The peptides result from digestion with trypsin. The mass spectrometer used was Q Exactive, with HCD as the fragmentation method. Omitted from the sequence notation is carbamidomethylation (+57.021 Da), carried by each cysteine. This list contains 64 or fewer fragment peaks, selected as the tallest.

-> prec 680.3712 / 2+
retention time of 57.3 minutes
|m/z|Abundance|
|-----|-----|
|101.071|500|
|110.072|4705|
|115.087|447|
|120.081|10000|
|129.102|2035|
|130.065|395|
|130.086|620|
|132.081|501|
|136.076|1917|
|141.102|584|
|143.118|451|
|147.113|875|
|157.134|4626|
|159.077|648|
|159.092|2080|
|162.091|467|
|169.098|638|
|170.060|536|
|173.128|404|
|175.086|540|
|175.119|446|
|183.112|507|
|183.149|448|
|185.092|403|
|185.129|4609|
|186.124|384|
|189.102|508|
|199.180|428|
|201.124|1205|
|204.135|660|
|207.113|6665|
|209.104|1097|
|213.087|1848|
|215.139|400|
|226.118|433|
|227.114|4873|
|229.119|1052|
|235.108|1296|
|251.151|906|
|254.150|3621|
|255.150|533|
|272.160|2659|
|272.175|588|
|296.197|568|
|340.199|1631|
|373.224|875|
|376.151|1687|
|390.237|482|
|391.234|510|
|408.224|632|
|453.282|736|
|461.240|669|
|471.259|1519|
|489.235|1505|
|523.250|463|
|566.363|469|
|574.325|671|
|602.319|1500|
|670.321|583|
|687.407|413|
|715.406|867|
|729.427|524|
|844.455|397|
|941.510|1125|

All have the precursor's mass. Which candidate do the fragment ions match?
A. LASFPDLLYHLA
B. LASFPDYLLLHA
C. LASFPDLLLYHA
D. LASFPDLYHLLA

B. Totals of matched b and y ions: 7 for A, 10 for B, 7 for C and 7 for D.

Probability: 99%
Peak assignments:
110.072: H immonium
120.081: F immonium
136.076: Y immonium
157.134: a2
159.077: internal AS
185.092: internal PD-CO
185.129: b2
207.113: internal SF-CO
209.104: y2-H2O
213.087: internal PD
227.114: y2
235.108: internal SF
251.151: internal LH
254.150: b3-H2O
272.160: b3
340.199: y3
376.151: internal PDY
390.237: internal YLL
453.282: y4
471.259: y8²⁺
489.235: internal PDYL
566.363: y5
602.319: internal PDYLL
715.406: internal PDYLLL
729.427: y6
844.455: y7
941.510: y8